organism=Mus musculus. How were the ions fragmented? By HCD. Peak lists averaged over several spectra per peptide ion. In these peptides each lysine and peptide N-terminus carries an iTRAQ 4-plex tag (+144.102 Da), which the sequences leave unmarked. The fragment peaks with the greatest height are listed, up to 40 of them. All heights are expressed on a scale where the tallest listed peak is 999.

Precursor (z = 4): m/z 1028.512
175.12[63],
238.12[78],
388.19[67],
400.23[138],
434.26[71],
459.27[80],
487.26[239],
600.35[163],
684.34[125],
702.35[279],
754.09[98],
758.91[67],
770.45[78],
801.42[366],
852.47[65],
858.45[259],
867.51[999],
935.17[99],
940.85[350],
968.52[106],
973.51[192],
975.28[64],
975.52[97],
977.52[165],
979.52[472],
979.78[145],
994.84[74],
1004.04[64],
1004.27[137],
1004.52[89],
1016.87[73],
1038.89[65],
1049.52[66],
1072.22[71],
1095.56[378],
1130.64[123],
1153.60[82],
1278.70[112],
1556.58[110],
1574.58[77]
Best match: GEGVSQVGPGT(+79.97)PPAPES(+79.97)PRKPISGVQGNDPGISLPQR
Probability: 0.85
Chemical formula: C165[13C]6H282N50[15N]2O61P2
Calculated mass: 4110.0180 Da
Intensity explained: 59%
Order not fixed by the main ion series: G1-G3, S5-Q6, P9-T11, P12-S17, P18-Q26, G27-D29, G31-I32, S33-L34, P35-Q36
Labelled peaks: y1 at 175.12, y3 at 400.23, y5 at 600.35, y7 at 770.45, y8 at 867.51, y8++ at 434.26, y11 at 1153.60, y20++ at 1130.64, y20+++ at 754.09, y26+++ at 973.51, b3 at 388.19, b4 at 487.26, b6 at 702.35, b7 at 801.42, b8 at 858.45, b6-H2O at 684.34, b11-H3PO4 at 1095.56, a4 at 459.27